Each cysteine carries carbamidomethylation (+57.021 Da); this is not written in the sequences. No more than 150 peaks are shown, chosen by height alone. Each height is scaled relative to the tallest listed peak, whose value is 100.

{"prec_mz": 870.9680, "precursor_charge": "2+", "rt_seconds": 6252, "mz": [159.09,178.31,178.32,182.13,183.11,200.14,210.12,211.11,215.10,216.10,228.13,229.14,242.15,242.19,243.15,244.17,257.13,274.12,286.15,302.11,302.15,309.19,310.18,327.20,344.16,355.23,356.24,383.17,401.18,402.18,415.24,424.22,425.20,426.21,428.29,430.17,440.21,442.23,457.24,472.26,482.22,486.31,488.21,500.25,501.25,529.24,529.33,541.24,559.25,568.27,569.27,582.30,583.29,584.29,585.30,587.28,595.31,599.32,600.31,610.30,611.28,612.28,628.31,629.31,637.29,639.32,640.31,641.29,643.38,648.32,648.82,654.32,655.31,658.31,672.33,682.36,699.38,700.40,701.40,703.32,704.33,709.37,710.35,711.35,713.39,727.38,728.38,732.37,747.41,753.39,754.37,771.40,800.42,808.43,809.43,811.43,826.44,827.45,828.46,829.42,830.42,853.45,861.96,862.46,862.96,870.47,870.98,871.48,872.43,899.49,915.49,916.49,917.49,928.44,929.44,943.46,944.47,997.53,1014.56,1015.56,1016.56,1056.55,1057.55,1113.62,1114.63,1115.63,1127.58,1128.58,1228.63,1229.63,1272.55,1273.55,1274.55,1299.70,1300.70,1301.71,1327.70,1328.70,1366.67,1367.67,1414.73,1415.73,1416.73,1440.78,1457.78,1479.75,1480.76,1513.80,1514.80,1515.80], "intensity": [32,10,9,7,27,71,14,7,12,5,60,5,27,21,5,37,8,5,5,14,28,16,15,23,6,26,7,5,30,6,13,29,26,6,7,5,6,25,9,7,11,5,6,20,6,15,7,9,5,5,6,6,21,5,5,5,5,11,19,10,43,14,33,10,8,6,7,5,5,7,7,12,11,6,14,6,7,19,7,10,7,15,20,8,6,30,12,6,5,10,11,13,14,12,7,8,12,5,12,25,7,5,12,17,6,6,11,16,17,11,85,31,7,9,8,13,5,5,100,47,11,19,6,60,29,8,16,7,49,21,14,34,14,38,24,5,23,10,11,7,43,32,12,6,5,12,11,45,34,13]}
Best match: QVVDWVVSQGNTALKP
Probability: 99%
Formula: C78H125N21O24
Ions assigned:
* 159.09 = immonium W
* 200.14 = a_2
* 210.12 = b_2-H2O
* 211.11 = b_2-NH3
* 215.10 = int(VD)
* 216.10 = int(SQ)
* 228.13 = b_2
* 229.14 = b_2 M+1
* 242.19 = int(LK)
* 244.17 = y_2
* 274.12 = int(DW-CO)
* 286.15 = int(WV)
* 302.11 = int(DW)
* 309.19 = b_3-H2O
* 310.18 = b_3-NH3
* 327.20 = b_3
* 344.16 = int(GNTA)
* 401.18 = int(VDW)
* 402.18 = int(VDW) M+1
* 424.22 = b_4-H2O
* 425.20 = b_4-NH3
* 426.21 = b_4-NH3 M+1
* 428.29 = y_4
* 442.23 = b_4
* 472.26 = int(WVVS)
* 500.25 = int(VVDW)
* 501.25 = int(VVDW) M+1
* 529.33 = y_5
* 600.31 = a_5
* 610.30 = b_5-H2O
* 611.28 = b_5-NH3
* 612.28 = b_5-NH3 M+1
* 628.31 = b_5
* 629.31 = b_5 M+1
* 643.38 = y_6
* 699.38 = a_6
* 700.40 = y_7
* 701.40 = y_7 M+1
* 709.37 = b_6-H2O
* 710.35 = b_6-NH3
* 711.35 = b_6-NH3 M+1
* 727.38 = b_6
* 728.38 = b_6 M+1
* 808.43 = b_7-H2O
* 811.43 = y_8-NH3
* 826.44 = b_7
* 827.45 = b_7 M+1
* 828.46 = y_8
* 861.96 = parent-H2O++
* 862.46 = parent-H2O++ M+1
* 862.96 = parent-H2O++ M+2
* 915.49 = y_9
* 916.49 = y_9 M+1
* 917.49 = y_9 M+2
* 997.53 = y_10-NH3
* 1014.56 = y_10
* 1015.56 = y_10 M+1
* 1016.56 = y_10 M+2
* 1113.62 = y_11
* 1114.63 = y_11 M+1
* 1115.63 = y_11 M+2
* 1299.70 = y_12
* 1300.70 = y_12 M+1
* 1301.71 = y_12 M+2
* 1366.67 = b_13-H2O
* 1367.67 = b_13-H2O M+1
* 1414.73 = y_13
* 1415.73 = y_13 M+1
* 1416.73 = y_13 M+2
* 1479.75 = b_14-H2O
* 1480.76 = b_14-H2O M+1
* 1513.80 = y_14
* 1514.80 = y_14 M+1
* 1515.80 = y_14 M+2
Probable second peptide in the scan: GLMLVTALNPHIGYDK (2+, m/z 871.47): b_3 302.15, b_4 415.24, y_4 482.22, y_5 595.31, y_6 732.37, y_7 829.42, y_8 943.46, y_9 1056.55, y_10 1127.58, y_11 1228.63, y_12 1327.70, y_13 1440.78

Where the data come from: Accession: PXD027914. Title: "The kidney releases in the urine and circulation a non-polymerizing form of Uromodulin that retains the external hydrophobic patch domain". Recorded for this sample: organism: Homo sapiens; method: Orbitrap Fusion Lumos, trypsin digest, EThcD. Protease used: trypsin. Note that fragmentation was by HCD.